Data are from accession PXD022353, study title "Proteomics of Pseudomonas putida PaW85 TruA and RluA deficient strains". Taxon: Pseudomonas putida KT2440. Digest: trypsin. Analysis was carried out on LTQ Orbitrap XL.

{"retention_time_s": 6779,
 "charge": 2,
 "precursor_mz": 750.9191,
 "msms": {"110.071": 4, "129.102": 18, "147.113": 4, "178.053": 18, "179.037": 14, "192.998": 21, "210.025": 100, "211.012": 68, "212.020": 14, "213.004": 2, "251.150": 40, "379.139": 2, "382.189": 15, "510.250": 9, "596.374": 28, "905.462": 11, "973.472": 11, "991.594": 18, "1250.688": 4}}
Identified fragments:
251.150 → b2
596.374 → y6
991.594 → y10
129.102 → y1-H2O
382.189 → b3
905.462 → b8
510.250 → b4
1250.688 → y12
110.071 → Imm-H
147.113 → y1
Peptide: LHMQPQGLPPALAK (prob. 90%)
Chemical formula: C68H113N19O17S
Precursor mass error: -3.1 ppm
Protein match: Beta-lactamase (ampC, Q88IX3)
Residues: 257-270
Protein's organism: Pseudomonas putida